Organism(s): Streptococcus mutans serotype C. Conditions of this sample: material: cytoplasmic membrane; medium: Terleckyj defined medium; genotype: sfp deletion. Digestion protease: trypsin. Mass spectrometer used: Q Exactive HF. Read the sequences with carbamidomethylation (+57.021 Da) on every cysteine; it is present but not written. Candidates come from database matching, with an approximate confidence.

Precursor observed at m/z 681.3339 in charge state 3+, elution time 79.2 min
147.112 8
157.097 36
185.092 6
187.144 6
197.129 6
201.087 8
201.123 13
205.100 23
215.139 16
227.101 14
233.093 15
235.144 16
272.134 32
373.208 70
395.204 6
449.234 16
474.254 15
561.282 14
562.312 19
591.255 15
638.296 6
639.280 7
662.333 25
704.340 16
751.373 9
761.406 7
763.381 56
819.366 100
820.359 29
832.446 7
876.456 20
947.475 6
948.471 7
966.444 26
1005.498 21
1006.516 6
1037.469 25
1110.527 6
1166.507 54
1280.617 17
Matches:
1. RN(+0.98)MTSLDFAEITTSTPEK - 0.98
Modifications: deamidation on N2; Mass error: +6.1 ppm; Matched intensity: 74%; From protein: Large ribosomal subunit protein uL2 (rplB, A0AAX1K108)
Identified fragments:
147.11 → y1
373.21 → y3
474.25 → y4
561.28 → y5
662.33 → y6
763.38 → y7
876.46 → y8
1005.50 → y9
272.13 → b2
591.26 → b5
704.34 → b6
819.37 → b7
966.44 → b8
1037.47 → b9
1166.51 → b10
187.14 → int. IT-28
197.13 → int. IT-18
201.09 → int. AE
201.12 → int. SL
205.10 → int. MT-28
215.14 → int. IT
227.10 → int. PE
233.09 → int. MT